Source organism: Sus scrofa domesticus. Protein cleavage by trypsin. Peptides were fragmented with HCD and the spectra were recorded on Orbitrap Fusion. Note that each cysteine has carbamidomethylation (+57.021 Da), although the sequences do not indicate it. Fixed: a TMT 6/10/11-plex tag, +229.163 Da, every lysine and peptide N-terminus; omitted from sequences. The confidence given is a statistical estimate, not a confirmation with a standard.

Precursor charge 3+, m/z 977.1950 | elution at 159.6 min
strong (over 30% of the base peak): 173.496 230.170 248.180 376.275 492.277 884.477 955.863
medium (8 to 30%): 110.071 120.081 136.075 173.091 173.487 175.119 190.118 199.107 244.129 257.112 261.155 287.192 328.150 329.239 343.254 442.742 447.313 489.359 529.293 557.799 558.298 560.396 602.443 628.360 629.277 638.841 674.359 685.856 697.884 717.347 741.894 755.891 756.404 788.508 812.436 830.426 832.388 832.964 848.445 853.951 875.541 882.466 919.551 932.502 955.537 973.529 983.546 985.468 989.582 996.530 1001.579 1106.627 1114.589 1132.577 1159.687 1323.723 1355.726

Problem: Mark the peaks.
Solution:
136.075 imm. Y
230.170 tag ion
287.192 b1
376.275 y1
489.359 y2
602.443 y3
638.841 b8^2
674.359 b9^2
755.891 b10^2
788.508 y5
812.436 b11^2
832.388 b6
875.541 y6
955.863 precursor-CH4SO^3
989.582 y7
1159.687 y9

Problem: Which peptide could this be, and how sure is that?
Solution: GTEEADKSAYLM(+15.99)GLNSADLLK, probability 99%

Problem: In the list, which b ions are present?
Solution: b1, b6, b8, b9, b10 and b11.

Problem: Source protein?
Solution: Myosin-7 (MYH7, P79293), residues 377 to 397; the same sequence is also encoded elsewhere (other genes: 15).